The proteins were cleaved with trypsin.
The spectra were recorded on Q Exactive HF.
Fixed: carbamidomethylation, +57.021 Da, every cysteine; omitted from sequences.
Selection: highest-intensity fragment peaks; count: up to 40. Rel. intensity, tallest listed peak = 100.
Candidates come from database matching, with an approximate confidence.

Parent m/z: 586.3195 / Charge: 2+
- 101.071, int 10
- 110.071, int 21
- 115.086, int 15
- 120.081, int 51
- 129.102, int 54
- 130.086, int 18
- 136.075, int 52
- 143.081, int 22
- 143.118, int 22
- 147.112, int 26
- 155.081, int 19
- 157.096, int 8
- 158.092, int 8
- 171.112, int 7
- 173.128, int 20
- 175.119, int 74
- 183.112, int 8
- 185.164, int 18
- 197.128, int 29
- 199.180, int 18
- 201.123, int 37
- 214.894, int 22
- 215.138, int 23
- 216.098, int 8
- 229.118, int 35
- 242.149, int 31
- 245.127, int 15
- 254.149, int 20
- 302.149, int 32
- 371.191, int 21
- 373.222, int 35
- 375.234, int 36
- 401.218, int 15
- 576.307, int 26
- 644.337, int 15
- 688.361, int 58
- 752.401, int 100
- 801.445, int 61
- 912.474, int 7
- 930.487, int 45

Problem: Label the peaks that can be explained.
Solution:
m/z 175.119: y(1) +R
m/z 375.234: y(3) +LS
m/z 688.361: y(6) +TPD
m/z 801.445: y(7) +L
m/z 930.487: y(8) +E
m/z 143.081: b(2) +AA
m/z 242.149: b(3) +V
m/z 371.191: b(4) +E
m/z 158.092: y(1)-NH3
m/z 912.474: y(8)-H2O
m/z 115.086: a(2)

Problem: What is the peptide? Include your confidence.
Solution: AAVELTPDLSR
How sure: confident, 99%
Alternative assignments: none close

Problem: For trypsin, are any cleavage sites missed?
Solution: Count: 0.

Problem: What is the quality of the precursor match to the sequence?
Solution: The calculated m/z is 586.3195, so the error is 0.0 ppm.

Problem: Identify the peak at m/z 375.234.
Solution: At m/z 375.234 the ion is y(3), which denotes the last 3 residues (LSR), charge 1+.

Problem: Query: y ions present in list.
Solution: y1, y3, y6, y7 and y8.